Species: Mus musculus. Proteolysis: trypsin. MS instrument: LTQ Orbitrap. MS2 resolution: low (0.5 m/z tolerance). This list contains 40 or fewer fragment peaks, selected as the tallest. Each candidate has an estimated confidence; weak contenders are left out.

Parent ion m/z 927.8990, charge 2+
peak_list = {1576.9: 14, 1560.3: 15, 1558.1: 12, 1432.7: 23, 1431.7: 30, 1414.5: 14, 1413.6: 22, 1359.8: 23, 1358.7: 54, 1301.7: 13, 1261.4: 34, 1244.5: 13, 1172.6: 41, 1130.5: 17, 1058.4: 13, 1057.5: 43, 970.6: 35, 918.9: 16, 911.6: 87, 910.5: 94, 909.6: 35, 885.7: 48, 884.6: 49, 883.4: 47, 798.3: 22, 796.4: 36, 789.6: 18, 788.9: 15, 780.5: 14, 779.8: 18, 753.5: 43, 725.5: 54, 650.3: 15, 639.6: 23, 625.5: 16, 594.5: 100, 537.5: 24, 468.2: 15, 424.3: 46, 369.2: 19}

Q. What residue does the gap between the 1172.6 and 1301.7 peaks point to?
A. gap=129.1; residue=glutamate (E); residue mass=129.0

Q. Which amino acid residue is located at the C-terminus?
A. Arginine, R.

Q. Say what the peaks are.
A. y3 +ENR[Label:13C(6)] at 424.3 | y4 +I at 537.5 | y5 +G at 594.5 | y6 +M at 725.5 | y7 +A at 796.4 | y8 +S at 883.4 | y9 +S at 970.6 | y10 +S at 1057.5 | y11 +D at 1172.6 | y12 +E at 1301.7 | y13 +G at 1358.7 | y14²⁺ +F at 753.5 | y15 +A at 1576.9 | y15²⁺ at 788.9 | b7 at 798.3 | b11 at 1130.5 | b14 +MGI at 1431.7 | b14-H2O at 1413.6 | precursor-H2O²⁺ at 918.9 | y10 M+1 at 1058.4 | y13 M+1 at 1359.8 | b14-H2O M+1 at 1414.5 | b14 M+1 at 1432.7

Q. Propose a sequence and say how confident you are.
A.
1) YDAFGEDSSSAMGIENR[Label:13C(6)]	0.99

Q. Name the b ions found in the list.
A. b7, b11 and b14.